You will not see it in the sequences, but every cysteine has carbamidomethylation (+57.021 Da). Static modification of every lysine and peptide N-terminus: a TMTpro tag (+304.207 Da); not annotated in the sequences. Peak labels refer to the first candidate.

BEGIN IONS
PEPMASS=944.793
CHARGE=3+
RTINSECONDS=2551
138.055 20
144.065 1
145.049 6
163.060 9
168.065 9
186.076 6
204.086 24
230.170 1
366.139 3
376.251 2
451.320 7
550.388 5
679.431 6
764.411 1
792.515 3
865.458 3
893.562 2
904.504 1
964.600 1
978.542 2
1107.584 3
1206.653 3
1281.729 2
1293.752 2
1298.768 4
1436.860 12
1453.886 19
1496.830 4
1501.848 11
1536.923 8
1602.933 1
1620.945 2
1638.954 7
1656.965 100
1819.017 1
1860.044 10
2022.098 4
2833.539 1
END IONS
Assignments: y1 +K at 451.320, y2 +V at 550.388, y3 +E at 679.431, y4 +I at 792.515, y5 +T at 893.562, y6 +A at 964.600, b1 +A at 376.251, b6 at 904.504, oxonium HexNAc fragment at 138.055, oxonium HexNAc fragment at 144.065, oxonium HexNAc-2H2O at 168.065, oxonium HexNAc-H2O at 186.076, oxonium HexNAc at 204.086, oxonium HexHexNAc at 366.139, Y0 at 1453.886, Y1 at 1656.965, Y2 at 1860.044, Y3 at 2022.098
Best hit: AN(+1378.48)ATIEVK
Match confidence: 0.90
Modifications: an N-glycan of composition HexNAc2Hex6 on N2
Theoretical neutral mass: 2831.3554 Da
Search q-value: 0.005
Protein: Neuroplastin (Nptn, P97546)
Location: 227-234
Protein's organism: Rattus norvegicus
Neutral mass: 2831.357 Da

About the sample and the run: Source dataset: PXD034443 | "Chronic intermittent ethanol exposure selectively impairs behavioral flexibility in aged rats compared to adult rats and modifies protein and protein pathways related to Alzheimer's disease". Sample: Rattus norvegicus. Proteins were subjected to digestion with trypsin. Instrument for these spectra: Q Exactive HF.